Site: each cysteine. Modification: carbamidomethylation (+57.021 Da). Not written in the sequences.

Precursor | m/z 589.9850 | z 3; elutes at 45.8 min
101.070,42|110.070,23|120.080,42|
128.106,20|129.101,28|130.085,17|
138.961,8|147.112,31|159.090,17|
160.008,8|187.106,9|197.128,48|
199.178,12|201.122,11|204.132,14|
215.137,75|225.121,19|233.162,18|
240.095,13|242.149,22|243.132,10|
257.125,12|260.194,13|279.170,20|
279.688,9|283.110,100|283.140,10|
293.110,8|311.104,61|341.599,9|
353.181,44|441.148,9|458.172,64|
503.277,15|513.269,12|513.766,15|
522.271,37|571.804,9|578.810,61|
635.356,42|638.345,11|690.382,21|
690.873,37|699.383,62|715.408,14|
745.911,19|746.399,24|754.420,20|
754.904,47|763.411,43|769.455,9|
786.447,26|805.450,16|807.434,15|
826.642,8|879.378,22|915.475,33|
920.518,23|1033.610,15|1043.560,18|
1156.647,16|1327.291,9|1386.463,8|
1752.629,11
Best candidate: ELQQLLQEAFARHGK
Probability correct: 99%
Other candidates: none found
Modified residues: none | Theoretical neutral mass: 1766.9428 Da | Precursor mass error: -5.4 ppm | Explained intensity: 52% | From protein: Meiosis regulator and mRNA stability factor 1 (MARF1, Q9Y4F3) | Protein's organism: Homo sapiens | Residues the ladder does not order: E1-L2, E8-A9, F10-H13
Peak labels:
101.070,42 <immonium Q>|110.070,23 <immonium H>|120.080,42 <immonium F>|
128.106,20 <none>|129.101,28 <y1-H2O+>|130.085,17 <y1-NH3+>|
138.961,8 <none>|147.112,31 <y1+>|159.090,17 <none>|
160.008,8 <none>|187.106,9 <y2-NH3+>|197.128,48 <none>|
199.178,12 <none>|201.122,11 <none>|204.132,14 <y2+>|
215.137,75 <a2+>|225.121,19 <b2-H2O+>|233.162,18 <none>|
240.095,13 <none>|242.149,22 <internal-LQ>|243.132,10 <b2+>|
257.125,12 <internal-QQ>|260.194,13 <none>|279.170,20 <none>|
279.688,9 <none>|283.110,100 <none>|283.140,10 <none>|
293.110,8 <none>|311.104,61 <none>|341.599,9 <none>|
353.181,44 <b3-H2O+>|441.148,9 <none>|458.172,64 <none>|
503.277,15 <none>|513.269,12 <y9-H2O++>|513.766,15 <y9-NH3++>|
522.271,37 <y9++>|571.804,9 <none>|578.810,61 <y10++>|
635.356,42 <y11++>|638.345,11 <none>|690.382,21 <y12-H2O++>|
690.873,37 <y12-NH3++>|699.383,62 <y12++>|715.408,14 <y6+>|
745.911,19 <none>|746.399,24 <none>|754.420,20 <none>|
754.904,47 <y13-NH3++>|763.411,43 <y13++>|769.455,9 <none>|
786.447,26 <none>|805.450,16 <none>|807.434,15 <none>|
826.642,8 <none>|879.378,22 <none>|915.475,33 <y8+>|
920.518,23 <none>|1033.610,15 <none>|1043.560,18 <none>|
1156.647,16 <none>|1327.291,9 <none>|1386.463,8 <none>|
1752.629,11 <none>

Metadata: The sample under study is from Homo sapiens. For digestion, trypsin was used. Spectra were acquired by HCD fragmentation.